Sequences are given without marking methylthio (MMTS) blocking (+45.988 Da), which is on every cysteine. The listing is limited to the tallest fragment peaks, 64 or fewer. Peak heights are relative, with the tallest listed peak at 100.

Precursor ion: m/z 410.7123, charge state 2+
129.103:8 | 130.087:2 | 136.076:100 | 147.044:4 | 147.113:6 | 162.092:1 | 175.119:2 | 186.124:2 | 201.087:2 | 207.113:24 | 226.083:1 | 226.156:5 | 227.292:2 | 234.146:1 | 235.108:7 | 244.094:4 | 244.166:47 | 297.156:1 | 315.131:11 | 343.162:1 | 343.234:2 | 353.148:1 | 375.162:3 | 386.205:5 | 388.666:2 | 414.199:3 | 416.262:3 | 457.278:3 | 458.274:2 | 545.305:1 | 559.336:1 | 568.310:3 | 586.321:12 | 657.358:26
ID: YAENVPK [firm]
Formula: C37H57N9O12
Monoisotopic mass: 819.4127 Da
Share of listed intensity explained: 90%
Bonds covered: 6 of 6
Specificity: one end was not made by the enzyme
Order taken from the database: none
Matched peaks: 147.113 = y1 +K | 244.166 = y2 +P | 343.234 = y3 +V | 457.278 = y4 +N | 586.321 = y5 +E | 657.358 = y6 +A | 235.108 = b2 +YA | 129.103 = y1-H2O | 130.087 = y1-NH3 | 226.156 = y2-H2O | 568.310 = y5-H2O | 207.113 = a2 | 201.087 = AE internal | 226.083 = EN-H2O internal | 244.094 = EN internal | 315.131 = AEN internal | 343.162 = ENV internal | 414.199 = AENV internal | 136.076 = immonium Y

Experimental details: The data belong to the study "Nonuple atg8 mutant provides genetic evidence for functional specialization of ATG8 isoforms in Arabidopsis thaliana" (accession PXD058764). Species of origin: Arabidopsis thaliana. Experimental condition: strain: Col-0; material: seedlings, 7-day-old; extract: streptavidin pull-down of biotinylated proteins, on-bead trypsin digest. The protease used was trypsin. Precursors were fragmented using HCD; instrument: Orbitrap Exploris 480.